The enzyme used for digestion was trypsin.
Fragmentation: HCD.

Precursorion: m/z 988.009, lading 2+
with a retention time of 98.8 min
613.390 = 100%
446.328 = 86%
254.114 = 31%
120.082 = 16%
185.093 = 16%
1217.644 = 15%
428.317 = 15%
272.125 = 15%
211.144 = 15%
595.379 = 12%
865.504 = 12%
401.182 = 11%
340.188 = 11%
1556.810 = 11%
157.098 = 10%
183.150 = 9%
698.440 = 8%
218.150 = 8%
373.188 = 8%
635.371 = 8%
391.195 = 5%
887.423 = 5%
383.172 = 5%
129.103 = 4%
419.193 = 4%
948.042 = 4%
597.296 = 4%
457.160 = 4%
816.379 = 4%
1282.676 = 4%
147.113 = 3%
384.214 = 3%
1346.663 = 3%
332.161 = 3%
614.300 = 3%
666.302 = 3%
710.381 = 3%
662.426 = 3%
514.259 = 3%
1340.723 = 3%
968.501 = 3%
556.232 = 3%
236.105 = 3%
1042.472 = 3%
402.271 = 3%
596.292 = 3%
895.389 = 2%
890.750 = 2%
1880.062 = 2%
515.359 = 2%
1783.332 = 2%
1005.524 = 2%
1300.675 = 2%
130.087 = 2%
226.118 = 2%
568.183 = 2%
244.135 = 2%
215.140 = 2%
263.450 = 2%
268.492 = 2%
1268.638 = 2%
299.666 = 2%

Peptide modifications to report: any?
No.

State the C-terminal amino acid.
Lysine, written K.

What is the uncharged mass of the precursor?
Using (m/z − 1.00728) × 2, the mass is 1974.003 Da.

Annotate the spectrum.
147.113 [y1 +K] | 218.150 [y2 +A] | 402.271 [y4 +AI] | 515.359 [y5 +L] | 662.426 [y6 +F] | 1217.644 [y11] | 1556.810 [y14 +PLE] | 185.093 [b2 +SP] | 272.125 [b3 +S] | 419.193 [b4 +F] | 129.103 [y1-H2O] | 130.087 [y1-NH3] | 254.114 [b3-H2O] | 401.182 [b4-H2O] | 157.098 [a2] | 391.195 [a4] | 332.161 [internal PSF] | 340.188 [internal PLE] | 457.160 [internal EPDD] | 120.082 [Imm-F]

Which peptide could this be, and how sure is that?
  SPSFPLEPDDEVFLAIAK: 99%

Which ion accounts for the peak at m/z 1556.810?
The peak at m/z 1556.810 is assigned to y14, which represents the last 14 residues (PLEPDDEVFLAIAK), charge 1+.